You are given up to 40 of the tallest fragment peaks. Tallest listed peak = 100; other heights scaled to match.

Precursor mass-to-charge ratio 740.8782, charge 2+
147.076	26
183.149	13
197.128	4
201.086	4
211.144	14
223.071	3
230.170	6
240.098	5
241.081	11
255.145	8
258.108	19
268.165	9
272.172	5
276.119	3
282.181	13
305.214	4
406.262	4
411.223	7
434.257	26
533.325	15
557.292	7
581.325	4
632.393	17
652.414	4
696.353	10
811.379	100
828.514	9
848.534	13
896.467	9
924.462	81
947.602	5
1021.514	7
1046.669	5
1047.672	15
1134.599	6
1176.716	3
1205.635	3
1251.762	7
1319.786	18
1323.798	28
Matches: {"(tmtpro)-EFDDLPLAEQ": "high"}
Molecular formula: C60[13C]7H102N12[15N]2O23; Precursor error: +0.0 ppm; Share of listed intensity explained: 66%; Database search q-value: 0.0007; From protein: Sarcoplasmic/endoplasmic reticulum calcium ATPase 1 (Atp2a1, Q8R429); Position in protein: 657-666; Species: Mus musculus; Neutral mass: 1479.742 Da; Residues the ladder does not order: none
Peaks accounted for:
y1: 147.076
int LP-CO: 183.149
int AE: 201.086
int LP: 211.144
y2-H2O: 258.108
y2: 276.119
int PLA: 282.181
cleaved tag: 305.214
a1: 406.262
int PLAE: 411.223
b1: 434.257
y5: 557.292
b2: 581.325
b3: 696.353
b4: 811.379
a5: 896.467
b5: 924.462
b6: 1021.514
b7: 1134.599
b8: 1205.635

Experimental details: The biological material was derived from Mus musculus. Experimental condition: strain: C57BL/6J; genotype: wild type; mixed in run: ages 6, 15, 24 and 30 months. Protein digestion was performed with trypsin. Data acquired on Orbitrap Fusion Lumos.